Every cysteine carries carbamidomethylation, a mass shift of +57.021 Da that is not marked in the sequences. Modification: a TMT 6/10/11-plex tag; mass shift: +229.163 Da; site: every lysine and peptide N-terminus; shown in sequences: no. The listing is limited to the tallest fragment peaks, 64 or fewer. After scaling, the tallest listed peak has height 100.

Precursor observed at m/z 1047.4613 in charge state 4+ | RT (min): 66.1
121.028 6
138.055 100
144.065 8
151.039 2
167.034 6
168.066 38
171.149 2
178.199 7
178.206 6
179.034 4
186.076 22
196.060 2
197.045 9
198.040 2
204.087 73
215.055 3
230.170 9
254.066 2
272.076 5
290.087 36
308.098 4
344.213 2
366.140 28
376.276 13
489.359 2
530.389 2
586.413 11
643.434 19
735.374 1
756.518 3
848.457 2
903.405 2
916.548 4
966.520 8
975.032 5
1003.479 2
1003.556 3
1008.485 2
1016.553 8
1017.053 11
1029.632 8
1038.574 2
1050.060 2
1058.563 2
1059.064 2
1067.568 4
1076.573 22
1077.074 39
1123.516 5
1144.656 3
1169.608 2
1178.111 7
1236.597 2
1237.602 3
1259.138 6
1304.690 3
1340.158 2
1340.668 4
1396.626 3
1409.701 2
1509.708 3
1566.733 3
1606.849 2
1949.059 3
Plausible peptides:
1. N[+2236.7623]STLCDLCIGPLK picked at isotope +1 [90%]
Mods: an N-glycan of composition HexNAc4Hex5NeuGc2 on N1 | Monoisotopic mass: 4184.8150 Da | Matched intensity: 79% | Order not fixed by the main ion series: S2-L4
Assignments: 138.055: HexNAc fragment oxonium | 144.065: HexNAc fragment oxonium | 168.066: HexNAc-2H2O oxonium | 186.076: HexNAc-H2O oxonium | 204.087: HexNAc oxonium | 230.170: tag ion | 290.087: NeuGc-H2O oxonium | 308.098: NeuGc oxonium | 344.213: b(1) | 366.140: HexHexNAc oxonium | 376.276: y(1) | 489.359: y(2) | 586.413: y(3) | 643.434: y(4) | 756.518: y(5) | 903.405: b(6)-NH3 | 916.548: y(6) | 975.032: Y0^2+ | 1029.632: y(7) | 1076.573: Y1^2+ | 1077.074: Y1^2+ M+1 | 1144.656: y(8) | 1178.111: Y2^2+ | 1259.138: Y3^2+ | 1304.690: y(9) | 1340.158: Y4^2+ | 1340.668: Y4^2+ M+1 | 1949.059: Y0

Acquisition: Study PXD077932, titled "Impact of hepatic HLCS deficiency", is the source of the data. This sample is of Mus musculus origin. Sample details: run type: fraction series; material: liver; genotype: Hlcs floxed; time: 24 h fasted; tmt mix: eGFP-injected control and iCre-injected Hlcs liver knockout; fraction: 4. Proteins were subjected to digestion with trypsin. Spectra were acquired by HCD fragmentation; the instrument was Orbitrap Fusion Lumos.